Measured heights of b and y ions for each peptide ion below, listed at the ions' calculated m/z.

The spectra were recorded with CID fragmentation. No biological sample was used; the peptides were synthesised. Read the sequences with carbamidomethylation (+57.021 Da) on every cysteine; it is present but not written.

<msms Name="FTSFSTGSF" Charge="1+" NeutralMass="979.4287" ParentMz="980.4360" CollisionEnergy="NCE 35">
<MZ>336.155 411.187 483.224 498.219 570.256 645.288 671.304 728.325 732.320 815.357 833.368</MZ>
<intensity>2 17 11 33 16 35 12 27 32 100 15</intensity>
<assignment>"b3" "y4" "b4" "y5" "b5" "y6" "b6" "b7" "y7" "b8" "y8"</assignment>
</msms>

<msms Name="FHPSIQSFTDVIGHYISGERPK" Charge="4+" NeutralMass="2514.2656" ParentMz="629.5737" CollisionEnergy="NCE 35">
<MZ>177.108 200.637 225.126 235.113 244.166 262.820 285.135 293.669 317.175 337.185 355.685 362.861 382.187 393.727 399.201 400.267 419.563 452.586 469.219 472.735 475.259 523.259 524.611 529.309 543.788 572.299 573.634 577.283 580.772 582.303 586.331 602.644 645.330 673.363 678.375 686.848 710.362 712.036 735.889 744.387 758.043 783.889 786.412 786.447 790.073 790.394 797.394 859.947 865.420 903.463 921.962 944.462 949.510 965.478 967.492 1024.034 1045.510 1058.510 1067.550 1086.569 1116.076 1143.591 1160.537 1259.605 1355.743</MZ>
<intensity>1 1 1 1 1 1 20 1 1 1 3 1 1 1 2 2 1 2 1 5 1 4 7 1 3 10 5 1 5 3 4 7 1 6 9 1 4 1 21 100 1 1 43 43 2 2 4 9 3 19 2 2 1 1 1 1 1 1 1 1 1 1 1 1 1</intensity>
<assignment>"y4+++" "y3++" "y6+++" "b4++" "y2" "y7+++" "b2" "y5++" "y8+++" "y6++" "b6++" "y9+++" "b3" "y7++" "b7++" "y3" "y11+++" "y12+++" "b4" "b8++" "y8++" "b9++" "y14+++" "y4" "y9++" "y10++" "y15+++" "b15+++" "b10++" "b5" "y5" "y16+++" "y17+++" "y6" "y12++" "b12++" "b6" "y19+++" "y13++" "y20+++" "b20+++" "b14++" "y14++" "y7" "y21+++" "b21+++" "b7" "y15++" "b15++" "y16++" "b16++" "b8" "y8" "b17++" "y17++" "y18++" "b9" "b19++" "y19++" "y9" "y20++" "y10" "b10" "b11" "y12"</assignment>
</msms>

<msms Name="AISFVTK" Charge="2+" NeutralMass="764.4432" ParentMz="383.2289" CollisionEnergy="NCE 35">
<MZ>147.113 185.128 247.652 248.160 272.160 291.168 347.229 347.710 419.229 494.297 518.297 581.329 619.345 694.413</MZ>
<intensity>1 28 1 1 2 1 1 1 1 3 1 100 1 1</intensity>
<assignment>"y1" "b2" "y4++" "y2" "b3" "y5++" "y3" "y6++" "b4" "y4" "b5" "y5" "b6" "y6"</assignment>
</msms>

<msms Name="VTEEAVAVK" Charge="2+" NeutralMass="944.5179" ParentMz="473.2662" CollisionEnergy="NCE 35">
<MZ>147.113 201.123 244.166 246.181 317.218 330.166 373.208 416.287 423.732 459.209 487.324 530.246 616.366 629.314 700.351 745.409 799.420 846.457</MZ>
<intensity>3 29 1 3 13 2 2 7 10 5 10 4 18 5 4 100 10 17</intensity>
<assignment>"y1" "b2" "y5++" "y2" "y3" "b3" "y7++" "y4" "y8++" "b4" "y5" "b5" "y6" "b6" "b7" "y7" "b8" "y8"</assignment>
</msms>

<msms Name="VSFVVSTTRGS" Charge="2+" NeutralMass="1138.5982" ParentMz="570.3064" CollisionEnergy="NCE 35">
<MZ>163.071 187.108 261.138 319.172 334.176 354.188 403.722 420.220 433.245 477.256 489.274 517.785 520.772 521.268 532.313 608.300 619.345 707.368 720.393 806.437 821.440 953.505 977.541 1034.563 1040.537</MZ>
<intensity>1 2 1 7 11 1 5 16 39 24 40 52 6 56 47 100 22 69 7 26 3 10 11 2 1</intensity>
<assignment>"y2" "b2" "y5++" "y3" "b3" "y7++" "y8++" "y4" "b4" "y9++" "b9++" "b10++" "y10++" "y5" "b5" "y6" "b6" "y7" "b7" "y8" "b8" "y9" "b9" "b10" "y10"</assignment>
</msms>